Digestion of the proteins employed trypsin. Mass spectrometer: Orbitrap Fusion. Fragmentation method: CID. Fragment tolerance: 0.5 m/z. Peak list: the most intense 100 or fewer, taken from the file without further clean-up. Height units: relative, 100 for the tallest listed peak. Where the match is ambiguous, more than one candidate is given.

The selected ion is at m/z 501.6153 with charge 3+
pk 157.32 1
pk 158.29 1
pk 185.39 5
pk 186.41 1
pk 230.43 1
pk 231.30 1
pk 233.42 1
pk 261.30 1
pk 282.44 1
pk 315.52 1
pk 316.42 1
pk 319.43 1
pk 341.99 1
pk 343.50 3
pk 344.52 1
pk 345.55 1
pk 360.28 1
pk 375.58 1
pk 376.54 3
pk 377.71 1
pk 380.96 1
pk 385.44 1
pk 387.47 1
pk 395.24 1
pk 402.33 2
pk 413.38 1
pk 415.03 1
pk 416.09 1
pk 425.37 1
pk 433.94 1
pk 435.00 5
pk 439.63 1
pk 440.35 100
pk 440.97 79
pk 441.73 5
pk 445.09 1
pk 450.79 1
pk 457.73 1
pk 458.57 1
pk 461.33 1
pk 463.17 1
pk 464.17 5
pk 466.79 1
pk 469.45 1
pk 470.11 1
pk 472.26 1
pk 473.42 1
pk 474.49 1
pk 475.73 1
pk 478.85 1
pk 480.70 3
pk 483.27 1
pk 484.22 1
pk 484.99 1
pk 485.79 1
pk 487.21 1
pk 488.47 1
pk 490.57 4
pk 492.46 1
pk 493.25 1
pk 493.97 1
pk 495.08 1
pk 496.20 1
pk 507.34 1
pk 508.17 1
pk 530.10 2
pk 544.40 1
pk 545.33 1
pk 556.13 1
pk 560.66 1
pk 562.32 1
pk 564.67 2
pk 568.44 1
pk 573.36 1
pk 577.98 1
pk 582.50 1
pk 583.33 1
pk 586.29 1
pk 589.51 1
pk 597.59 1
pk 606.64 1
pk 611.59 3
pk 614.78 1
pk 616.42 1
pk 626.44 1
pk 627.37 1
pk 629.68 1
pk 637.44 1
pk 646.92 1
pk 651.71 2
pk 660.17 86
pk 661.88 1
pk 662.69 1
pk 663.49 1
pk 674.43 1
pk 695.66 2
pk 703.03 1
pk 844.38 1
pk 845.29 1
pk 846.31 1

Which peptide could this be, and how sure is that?
IAPYVAHNFNK[+229.1629]
Confidence in the match: high

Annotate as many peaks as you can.
440.35  y9³⁺
660.17  y9²⁺
185.39  b2
464.17  y10³⁺
490.57  y2
480.70  y6²⁺
611.59  y8²⁺
530.10  y7²⁺
695.66  y10²⁺

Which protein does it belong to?
Pyruvate carboxylase, mitochondrial (Pc, Q05920), residues 590 to 600; the same sequence is also encoded elsewhere (other genes: 1).